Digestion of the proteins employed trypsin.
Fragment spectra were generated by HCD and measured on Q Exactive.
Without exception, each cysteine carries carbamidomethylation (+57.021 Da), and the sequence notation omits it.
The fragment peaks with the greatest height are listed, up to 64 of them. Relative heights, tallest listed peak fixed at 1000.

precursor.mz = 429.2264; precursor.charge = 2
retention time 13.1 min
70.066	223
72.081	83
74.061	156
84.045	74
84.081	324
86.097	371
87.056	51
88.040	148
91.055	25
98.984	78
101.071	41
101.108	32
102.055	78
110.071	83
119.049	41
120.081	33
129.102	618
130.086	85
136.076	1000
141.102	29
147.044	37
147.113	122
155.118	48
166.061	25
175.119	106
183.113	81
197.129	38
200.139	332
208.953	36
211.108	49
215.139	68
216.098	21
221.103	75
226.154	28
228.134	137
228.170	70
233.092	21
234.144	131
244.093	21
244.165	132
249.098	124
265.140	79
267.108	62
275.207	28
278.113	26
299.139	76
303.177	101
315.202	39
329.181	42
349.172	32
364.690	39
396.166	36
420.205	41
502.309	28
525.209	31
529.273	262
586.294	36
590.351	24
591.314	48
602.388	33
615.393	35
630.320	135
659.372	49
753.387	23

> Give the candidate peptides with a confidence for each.
NLTPEQR
Assignment confidence: fairly confident, 90%
Other candidates: none close

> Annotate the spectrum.
86.097 = imm L/I, 200.139 = a2, 529.273 = y4, 70.066 = imm P, 74.061 = imm T, 228.134 = b2, 630.320 = y5, 175.119 = y1, 303.177 = y2, 265.140 = y4(2+), 102.055 = imm E, 84.045 = imm E-H2O, 87.056 = a1, 211.108 = b2-NH3, 329.181 = b3, 101.071 = imm Q